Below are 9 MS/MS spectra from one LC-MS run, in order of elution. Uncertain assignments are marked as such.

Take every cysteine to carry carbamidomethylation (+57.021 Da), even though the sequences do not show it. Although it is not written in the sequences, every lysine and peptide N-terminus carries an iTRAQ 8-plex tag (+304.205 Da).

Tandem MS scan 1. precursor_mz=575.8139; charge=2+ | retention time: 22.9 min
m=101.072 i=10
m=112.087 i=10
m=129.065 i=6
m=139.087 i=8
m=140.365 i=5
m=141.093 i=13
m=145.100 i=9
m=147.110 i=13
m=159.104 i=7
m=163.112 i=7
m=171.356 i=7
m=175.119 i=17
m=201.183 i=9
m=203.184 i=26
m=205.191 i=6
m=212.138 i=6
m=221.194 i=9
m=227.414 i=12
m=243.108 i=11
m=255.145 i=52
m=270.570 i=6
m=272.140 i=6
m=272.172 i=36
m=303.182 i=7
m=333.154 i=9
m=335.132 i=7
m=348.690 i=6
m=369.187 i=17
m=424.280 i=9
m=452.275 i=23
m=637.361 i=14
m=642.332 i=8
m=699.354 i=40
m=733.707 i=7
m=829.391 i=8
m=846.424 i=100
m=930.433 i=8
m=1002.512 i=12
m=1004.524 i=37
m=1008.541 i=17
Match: FGQQNPR (almost certain, 98%)
Cleavages seen: 5 of 6
Protein: Zinc finger CCCH domain-containing protein 15 (ZC3H15, A0A8C2PHL7)
Neutral mass: 1149.613 Da
Residues the ladder does not order: Q4-N5
Annotated peaks: Imm-Q 101.07, Imm-R-NH3 112.09, y1 175.12, y2-NH3 255.15, y2 272.17, y3-NH3 369.19, b3 637.36, y5 642.33, y6 699.35

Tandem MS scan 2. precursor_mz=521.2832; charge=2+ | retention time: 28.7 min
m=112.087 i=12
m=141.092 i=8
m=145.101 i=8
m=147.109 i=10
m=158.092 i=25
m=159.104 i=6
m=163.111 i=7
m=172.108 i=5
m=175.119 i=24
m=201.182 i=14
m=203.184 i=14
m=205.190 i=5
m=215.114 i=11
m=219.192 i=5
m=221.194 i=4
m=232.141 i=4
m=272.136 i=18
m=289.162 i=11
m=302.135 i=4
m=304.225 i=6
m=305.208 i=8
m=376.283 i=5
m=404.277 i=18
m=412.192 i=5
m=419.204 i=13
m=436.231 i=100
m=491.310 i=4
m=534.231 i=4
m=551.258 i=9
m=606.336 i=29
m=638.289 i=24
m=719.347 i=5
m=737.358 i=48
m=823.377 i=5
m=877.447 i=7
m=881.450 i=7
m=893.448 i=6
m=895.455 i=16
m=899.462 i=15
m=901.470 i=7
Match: VSDFGGR (almost certain, 99%)
Cleavages seen: 6 of 6
Protein: Replication protein A subunit (RPA1, A0A452G6Q8)
Neutral mass: 1040.552 Da
Residues the ladder does not order: none
Annotated peaks: Imm-R-NH3 112.09, y1-NH3 158.09, y1 175.12, y2-NH3 215.11, y2 232.14, y3-NH3 272.14, y3 289.16, a1 376.28, b1 404.28, y4-NH3 419.20, y4 436.23, b2 491.31, y5-NH3 534.23, y5 551.26, b3 606.34, y6 638.29

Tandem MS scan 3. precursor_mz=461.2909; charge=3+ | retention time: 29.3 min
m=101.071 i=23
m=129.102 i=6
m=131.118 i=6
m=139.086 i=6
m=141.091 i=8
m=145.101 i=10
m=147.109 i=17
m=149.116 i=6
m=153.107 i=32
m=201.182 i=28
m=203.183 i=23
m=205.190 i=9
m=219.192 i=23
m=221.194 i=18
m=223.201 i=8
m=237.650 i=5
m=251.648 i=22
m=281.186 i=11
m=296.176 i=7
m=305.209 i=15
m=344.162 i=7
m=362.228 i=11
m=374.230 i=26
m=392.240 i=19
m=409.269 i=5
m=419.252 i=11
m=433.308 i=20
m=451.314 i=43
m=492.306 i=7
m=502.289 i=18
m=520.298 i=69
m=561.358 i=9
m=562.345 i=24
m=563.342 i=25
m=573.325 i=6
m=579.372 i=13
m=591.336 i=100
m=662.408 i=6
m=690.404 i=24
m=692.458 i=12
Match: SQAVLQK (almost certain, 99%)
Cleavages seen: 6 of 6
Neutral mass: 1380.851 Da
Residues the ladder does not order: none
Annotated peaks: Imm-Q 101.07, tag ion 305.21, b1 392.24, y1-H2O 433.31, y1 451.31, a2 492.31, b2-H2O 502.29, b2 520.30, y2-H2O 561.36, y2-NH3 562.35, a3 563.34, b3-H2O 573.33, y2 579.37, b3 591.34, a4 662.41, b4 690.40, y3 692.46

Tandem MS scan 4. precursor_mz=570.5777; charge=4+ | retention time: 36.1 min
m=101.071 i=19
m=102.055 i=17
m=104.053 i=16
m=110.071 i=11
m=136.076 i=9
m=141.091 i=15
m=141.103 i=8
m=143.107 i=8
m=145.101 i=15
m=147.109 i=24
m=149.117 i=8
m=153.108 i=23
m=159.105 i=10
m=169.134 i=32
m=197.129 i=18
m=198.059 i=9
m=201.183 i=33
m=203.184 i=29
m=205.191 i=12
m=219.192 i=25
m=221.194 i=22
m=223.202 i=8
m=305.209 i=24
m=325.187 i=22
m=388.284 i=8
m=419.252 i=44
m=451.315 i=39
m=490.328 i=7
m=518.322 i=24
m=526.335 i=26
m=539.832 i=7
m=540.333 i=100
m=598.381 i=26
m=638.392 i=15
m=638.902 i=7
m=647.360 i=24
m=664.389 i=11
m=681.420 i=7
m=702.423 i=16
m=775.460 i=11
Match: NVEKPVQMM(+15.99)FK (about even, 50%) or NVEKPVQM(+15.99)MFK (about even, 45%)
The fragments leave the site open.
Neutral mass: 2278.282 Da
Annotated peaks (best match): Imm-Q 101.07, Imm-E 102.06, Imm-M 104.05, tag ion 305.21, PVQ internal 325.19, b1 419.25, y1 451.32, a2 490.33, b2 518.32, b4++ 540.33, y2 598.38, b6++ 638.39, b3 647.36, y3-CH4SO 681.42, b7++ 702.42

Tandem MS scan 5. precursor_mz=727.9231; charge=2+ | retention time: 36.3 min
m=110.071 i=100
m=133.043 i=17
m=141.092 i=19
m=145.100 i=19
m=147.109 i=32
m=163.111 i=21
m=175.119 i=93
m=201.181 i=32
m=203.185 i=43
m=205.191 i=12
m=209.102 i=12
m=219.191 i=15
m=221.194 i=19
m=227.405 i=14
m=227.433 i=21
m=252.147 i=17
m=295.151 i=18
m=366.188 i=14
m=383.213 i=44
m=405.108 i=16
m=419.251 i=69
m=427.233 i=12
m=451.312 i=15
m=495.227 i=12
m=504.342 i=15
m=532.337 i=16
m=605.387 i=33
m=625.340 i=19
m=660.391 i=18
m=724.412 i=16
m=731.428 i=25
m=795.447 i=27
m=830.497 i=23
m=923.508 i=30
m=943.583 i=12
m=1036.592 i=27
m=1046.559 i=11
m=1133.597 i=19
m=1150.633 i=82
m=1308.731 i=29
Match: NLQAVIEAHR (almost certain, 99%)
Cleavages seen: 8 of 9
Neutral mass: 1453.832 Da
Residues the ladder does not order: A8-H9
Annotated peaks: Imm-H 110.07, y1 175.12, AH internal 209.10, y2-NH3 295.15, y3-NH3 366.19, y3 383.21, b1 419.25, y4-NH3 495.23, a2 504.34, b2 532.34, y5 625.34, b3 660.39, y6 724.41, b4 731.43, y7 795.45, b5 830.50, y8 923.51, b6 943.58, y9 1036.59

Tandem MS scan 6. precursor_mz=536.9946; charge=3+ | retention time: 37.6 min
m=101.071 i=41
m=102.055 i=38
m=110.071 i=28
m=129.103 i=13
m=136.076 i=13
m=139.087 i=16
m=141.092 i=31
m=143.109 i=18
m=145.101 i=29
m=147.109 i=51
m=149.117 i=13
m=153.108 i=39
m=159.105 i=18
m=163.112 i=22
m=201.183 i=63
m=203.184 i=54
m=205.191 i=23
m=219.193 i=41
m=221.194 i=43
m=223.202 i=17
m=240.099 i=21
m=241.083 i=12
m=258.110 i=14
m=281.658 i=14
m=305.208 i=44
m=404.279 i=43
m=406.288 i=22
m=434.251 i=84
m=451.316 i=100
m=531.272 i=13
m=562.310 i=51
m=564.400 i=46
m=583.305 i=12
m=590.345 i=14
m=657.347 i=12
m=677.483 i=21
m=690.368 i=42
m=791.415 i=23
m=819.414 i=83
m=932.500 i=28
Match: EQQELLLK (almost certain, 99%)
Cleavages seen: 7 of 7
Neutral mass: 1607.962 Da
Residues the ladder does not order: none
Annotated peaks: Imm-Q 101.07, Imm-E 102.06, b1 434.25, y1 451.32, b2 562.31, y2 564.40, y3 677.48, b3 690.37, a4 791.42, b4 819.41, b5 932.50

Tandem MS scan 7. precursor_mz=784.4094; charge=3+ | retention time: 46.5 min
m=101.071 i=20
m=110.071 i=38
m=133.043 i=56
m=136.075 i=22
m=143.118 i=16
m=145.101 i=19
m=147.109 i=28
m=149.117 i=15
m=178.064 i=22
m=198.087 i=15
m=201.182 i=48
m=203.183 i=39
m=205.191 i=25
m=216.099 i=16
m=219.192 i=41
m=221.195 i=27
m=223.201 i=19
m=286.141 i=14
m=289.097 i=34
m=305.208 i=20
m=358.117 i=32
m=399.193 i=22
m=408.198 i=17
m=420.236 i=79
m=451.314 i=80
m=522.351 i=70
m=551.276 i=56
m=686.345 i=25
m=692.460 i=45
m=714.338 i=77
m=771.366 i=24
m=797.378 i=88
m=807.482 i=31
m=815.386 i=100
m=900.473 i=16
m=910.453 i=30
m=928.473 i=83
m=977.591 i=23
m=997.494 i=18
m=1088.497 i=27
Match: DMYTICQSAGLDGLAK (almost certain, 99%)
Cleavages seen: 11 of 15
Neutral mass: 2350.206 Da
Residues the ladder does not order: Q7-A9, G10-L11, G13-L14
Annotated peaks: Imm-Q 101.07, Imm-C(cam) 133.04, Imm-Y 136.08, tag ion 305.21, b1 420.24, y1 451.31, y2 522.35, b2 551.28, a3 686.35, y4 692.46, b3 714.34, b4-H2O 797.38, y5 807.48, b4 815.39, a5 900.47, b5-H2O 910.45, b5 928.47, y7 977.59, b6 1088.50

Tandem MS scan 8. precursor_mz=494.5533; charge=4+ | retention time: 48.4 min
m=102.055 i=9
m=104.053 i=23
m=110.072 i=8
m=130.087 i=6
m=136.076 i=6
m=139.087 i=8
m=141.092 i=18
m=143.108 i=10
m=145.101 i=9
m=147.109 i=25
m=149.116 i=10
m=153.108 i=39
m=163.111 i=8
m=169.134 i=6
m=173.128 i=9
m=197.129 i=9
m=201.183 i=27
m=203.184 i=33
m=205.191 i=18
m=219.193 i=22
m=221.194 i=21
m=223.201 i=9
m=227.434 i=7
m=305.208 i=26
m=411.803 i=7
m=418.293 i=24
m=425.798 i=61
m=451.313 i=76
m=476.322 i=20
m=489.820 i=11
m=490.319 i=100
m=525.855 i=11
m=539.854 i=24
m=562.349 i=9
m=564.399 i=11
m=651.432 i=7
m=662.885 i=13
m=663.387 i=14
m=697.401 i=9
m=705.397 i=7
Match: LKEVMDSLK (almost certain, 99%)
Cleavages seen: 7 of 8
Neutral mass: 1974.184 Da
Residues the ladder does not order: M5-D6
Annotated peaks: Imm-E 102.06, Imm-M 104.05, tag ion 305.21, b1 418.29, b2++ 425.80, y1 451.31, b3++ 490.32, b4++ 539.85, KE internal 562.35, y2 564.40, y3 651.43, b6++ 662.89, b6++ isotope 663.39, b7-H2O++ 697.40

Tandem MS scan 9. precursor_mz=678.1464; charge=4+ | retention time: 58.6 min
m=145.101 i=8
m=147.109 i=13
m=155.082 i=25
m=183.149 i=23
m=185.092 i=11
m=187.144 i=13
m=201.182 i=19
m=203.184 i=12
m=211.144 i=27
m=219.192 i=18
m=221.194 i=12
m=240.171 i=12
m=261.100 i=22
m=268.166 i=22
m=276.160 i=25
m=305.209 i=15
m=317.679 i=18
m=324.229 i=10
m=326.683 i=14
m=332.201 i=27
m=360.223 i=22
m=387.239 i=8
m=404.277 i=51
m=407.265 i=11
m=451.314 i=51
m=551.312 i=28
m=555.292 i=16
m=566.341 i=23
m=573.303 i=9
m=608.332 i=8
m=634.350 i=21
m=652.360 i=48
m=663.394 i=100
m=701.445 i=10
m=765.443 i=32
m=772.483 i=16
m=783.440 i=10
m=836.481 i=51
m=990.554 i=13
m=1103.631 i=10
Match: VM(+15.99)TIAPGLFGTPLLTTLPDK (almost certain, 99%)
Cleavages seen: 10 of 19
Protein: 3-hydroxyacyl-CoA dehydrogenase type-2 (HSD17B10, A0A452F0G2)
Neutral mass: 2708.556 Da
Residues the ladder does not order: P6-G7, F9-L17
Annotated peaks: PG internal 155.08, PL-CO internal 183.15, PL internal 211.14, PGL internal 268.17, tag ion 305.21, y3++ 332.20, b1 404.28, y1 451.31, b2 551.31, y2 566.34, PGLFGT internal 573.30, b3-H2O 634.35, b3 652.36, y3 663.39, b4-CH4SO 701.45, b4 765.44, b5-CH4SO 772.48, b5 836.48, b7 990.55, b8 1103.63

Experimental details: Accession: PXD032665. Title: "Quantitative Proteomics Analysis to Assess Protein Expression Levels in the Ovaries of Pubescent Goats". Sample source (organism): Capra hircus. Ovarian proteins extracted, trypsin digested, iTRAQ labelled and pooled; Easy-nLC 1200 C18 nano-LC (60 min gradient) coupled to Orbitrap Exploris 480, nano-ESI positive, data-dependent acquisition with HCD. Sample details: strain: Anhui white goat; material: ovary; itraq mix: prepubertal and pubertal ovaries. Protein digestion was performed with trypsin.